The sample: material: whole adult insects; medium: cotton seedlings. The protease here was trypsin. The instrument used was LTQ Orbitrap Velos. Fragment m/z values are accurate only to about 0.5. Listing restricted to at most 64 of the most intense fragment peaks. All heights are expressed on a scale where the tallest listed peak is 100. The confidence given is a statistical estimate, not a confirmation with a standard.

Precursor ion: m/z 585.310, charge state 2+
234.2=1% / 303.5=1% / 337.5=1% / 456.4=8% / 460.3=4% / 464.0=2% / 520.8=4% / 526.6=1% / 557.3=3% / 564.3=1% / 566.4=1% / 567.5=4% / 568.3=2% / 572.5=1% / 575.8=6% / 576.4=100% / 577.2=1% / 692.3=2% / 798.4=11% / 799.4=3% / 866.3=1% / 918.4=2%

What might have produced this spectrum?
ENKPIQPESK
ID confidence: near certain, 99%
Lower-ranked matches: none in contention

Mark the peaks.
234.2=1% y2 / 303.5=1% ? / 337.5=1% ? / 456.4=8% ? / 460.3=4% y4 / 464.0=2% y8 2+ / 520.8=4% y9 2+ / 526.6=1% ? / 557.3=3% ? / 564.3=1% ? / 566.4=1% ? / 567.5=4% ? / 568.3=2% ? / 572.5=1% ? / 575.8=6% ? / 576.4=100% precursor-H2O 2+ / 577.2=1% ? / 692.3=2% ? / 798.4=11% y7 / 799.4=3% y7 13C / 866.3=1% ? / 918.4=2% ?

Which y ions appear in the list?
y2, y4, y7, y8 and y9.

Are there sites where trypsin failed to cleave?
Missed cleavages: none.